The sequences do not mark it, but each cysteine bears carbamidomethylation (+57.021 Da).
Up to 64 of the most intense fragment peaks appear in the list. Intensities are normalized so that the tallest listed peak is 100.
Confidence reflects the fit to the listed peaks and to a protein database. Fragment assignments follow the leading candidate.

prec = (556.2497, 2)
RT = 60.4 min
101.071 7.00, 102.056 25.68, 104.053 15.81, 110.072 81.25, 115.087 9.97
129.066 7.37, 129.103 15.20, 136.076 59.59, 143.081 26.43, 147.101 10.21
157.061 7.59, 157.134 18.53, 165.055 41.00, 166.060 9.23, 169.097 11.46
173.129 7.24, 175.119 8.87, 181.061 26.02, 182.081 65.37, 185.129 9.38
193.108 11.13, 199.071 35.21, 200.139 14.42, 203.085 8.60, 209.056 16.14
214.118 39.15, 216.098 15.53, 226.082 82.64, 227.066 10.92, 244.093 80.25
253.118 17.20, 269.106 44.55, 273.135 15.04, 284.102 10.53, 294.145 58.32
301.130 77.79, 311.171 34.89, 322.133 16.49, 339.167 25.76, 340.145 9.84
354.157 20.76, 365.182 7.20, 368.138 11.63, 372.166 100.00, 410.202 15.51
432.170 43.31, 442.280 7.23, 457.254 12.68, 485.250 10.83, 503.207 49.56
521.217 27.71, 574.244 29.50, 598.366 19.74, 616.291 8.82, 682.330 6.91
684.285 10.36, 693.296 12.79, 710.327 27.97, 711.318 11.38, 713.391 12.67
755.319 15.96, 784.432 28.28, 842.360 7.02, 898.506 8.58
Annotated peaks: y1 182.081; y2 253.118; y4 521.217; y5 684.285; y6 755.319; b2 244.093; y4-H2O 503.207; b2-H2O 226.082; b2-NH3 227.066; b3-H2O 339.167; b4-H2O 410.202; b6-H2O 710.327; a1 102.056; a2 216.098; internal HMA 340.145; internal AYH 372.166; internal YHM 432.170; internal IAYH 485.250; imm(M) 104.053; imm(H) 110.072; imm(Y) 136.076
Candidates, best first:
#1 ENIAYHMAY [firm, 99%]
Modifications: none; Elemental formula: C50H70N12O15S; Intensity explained: 50%; Bonds covered: 6 of 8; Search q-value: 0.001; Precursor neutral mass: 1110.485 Da

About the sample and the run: The origin of the sample is Chlamydomonas reinhardtii. The sample: strain: 21gr (CC-1690, mt+); genotype: wild type; material: cilia. Peptides were generated by digestion with trypsin. Spectra from Q Exactive HF, fragmentation method HCD.